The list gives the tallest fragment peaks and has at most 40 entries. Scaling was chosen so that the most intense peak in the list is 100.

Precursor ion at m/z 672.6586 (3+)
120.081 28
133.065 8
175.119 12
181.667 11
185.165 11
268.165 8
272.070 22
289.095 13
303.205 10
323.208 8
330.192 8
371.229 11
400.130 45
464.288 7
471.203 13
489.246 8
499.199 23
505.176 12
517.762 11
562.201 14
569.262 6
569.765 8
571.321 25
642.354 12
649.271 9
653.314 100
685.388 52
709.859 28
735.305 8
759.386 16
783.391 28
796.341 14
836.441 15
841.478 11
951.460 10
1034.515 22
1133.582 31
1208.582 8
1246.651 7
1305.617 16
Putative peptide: C[Pyro-carbamidomethyl]GAQVVLPADADGHAPGLER, probability 0.70
Labelled peaks:
175.119: y1
571.321: y5
642.354: y6
836.441: y8
951.460: y9
569.262: y11(2+)
1208.582: y12
1305.617: y13
653.314: y13(2+)
709.859: y14(2+)
759.386: y15(2+)
272.070: b3
400.130: b4
499.199: b5
471.203: a5
268.165: int(PGL)
569.765: y11(2+) isotope

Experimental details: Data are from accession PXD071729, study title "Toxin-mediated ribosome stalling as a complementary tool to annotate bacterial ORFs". The sample under study is from Mycobacterium tuberculosis H37Rv. The protein sample was treated with trypsin for digestion. Instrument of acquisition: Orbitrap Eclipse.